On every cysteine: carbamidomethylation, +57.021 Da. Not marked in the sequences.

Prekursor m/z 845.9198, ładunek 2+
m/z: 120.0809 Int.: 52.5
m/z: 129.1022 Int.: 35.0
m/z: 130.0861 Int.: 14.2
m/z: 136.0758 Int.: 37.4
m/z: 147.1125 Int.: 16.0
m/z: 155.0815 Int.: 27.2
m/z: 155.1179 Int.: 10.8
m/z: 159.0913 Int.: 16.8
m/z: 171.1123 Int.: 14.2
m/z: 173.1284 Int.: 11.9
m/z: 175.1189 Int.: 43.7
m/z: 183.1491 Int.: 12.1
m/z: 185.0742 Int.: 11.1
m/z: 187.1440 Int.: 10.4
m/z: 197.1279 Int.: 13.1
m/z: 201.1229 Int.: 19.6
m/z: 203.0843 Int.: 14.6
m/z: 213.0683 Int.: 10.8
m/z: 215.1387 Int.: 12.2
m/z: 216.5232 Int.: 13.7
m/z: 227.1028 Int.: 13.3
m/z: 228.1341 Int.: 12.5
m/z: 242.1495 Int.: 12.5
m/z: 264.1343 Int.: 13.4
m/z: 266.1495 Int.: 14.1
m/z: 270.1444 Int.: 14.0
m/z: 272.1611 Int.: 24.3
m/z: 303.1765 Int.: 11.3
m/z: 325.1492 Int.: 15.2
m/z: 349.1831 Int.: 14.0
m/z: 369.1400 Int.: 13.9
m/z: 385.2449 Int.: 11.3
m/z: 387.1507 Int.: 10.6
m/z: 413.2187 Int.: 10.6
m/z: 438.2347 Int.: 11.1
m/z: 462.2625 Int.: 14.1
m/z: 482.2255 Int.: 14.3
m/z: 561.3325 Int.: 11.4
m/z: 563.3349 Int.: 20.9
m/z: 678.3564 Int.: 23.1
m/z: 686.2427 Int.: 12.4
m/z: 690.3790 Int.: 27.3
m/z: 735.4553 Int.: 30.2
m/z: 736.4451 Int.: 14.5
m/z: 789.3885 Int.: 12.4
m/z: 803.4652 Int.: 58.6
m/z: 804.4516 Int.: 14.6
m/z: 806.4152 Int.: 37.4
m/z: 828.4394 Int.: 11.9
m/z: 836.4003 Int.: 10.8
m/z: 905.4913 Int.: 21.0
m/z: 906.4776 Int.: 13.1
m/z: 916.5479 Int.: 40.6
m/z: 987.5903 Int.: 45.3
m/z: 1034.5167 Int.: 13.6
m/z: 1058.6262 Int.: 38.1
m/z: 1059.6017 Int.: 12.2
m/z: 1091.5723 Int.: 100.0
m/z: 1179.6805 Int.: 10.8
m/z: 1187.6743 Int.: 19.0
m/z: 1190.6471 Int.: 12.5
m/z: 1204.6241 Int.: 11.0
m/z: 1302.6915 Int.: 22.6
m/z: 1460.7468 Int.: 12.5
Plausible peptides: {"(+26)-GM(ox)GTDEAAIIEVLSSR": "moderate"}
Observed mass: 1689.825 Da
Ions assigned: 175.1189 -> y1, 349.1831 -> y3, 462.2625 -> y4, 561.3325 -> y5, 690.3790 -> y6, 803.4652 -> y7, 916.5479 -> y8, 987.5903 -> y9, 1058.6262 -> y10, 1187.6743 -> y11, 1302.6915 -> y12, 1460.7468 -> y14, 213.0683 -> b2-H2O, 325.1492 -> b4-CH4SO, 686.2427 -> b7-H2O, 203.0843 -> a2, 387.1507 -> internal DEAA

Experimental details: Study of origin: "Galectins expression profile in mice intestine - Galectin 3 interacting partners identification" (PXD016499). Sample: Mus musculus. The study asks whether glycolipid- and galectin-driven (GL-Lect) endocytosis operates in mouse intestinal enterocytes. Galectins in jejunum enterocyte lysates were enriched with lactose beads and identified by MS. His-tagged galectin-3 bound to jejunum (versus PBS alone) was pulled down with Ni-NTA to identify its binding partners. The sample: strain: C57BL/6; material: jejunum enterocytes. Proteolysis was carried out with trypsin. The fragments were produced by HCD.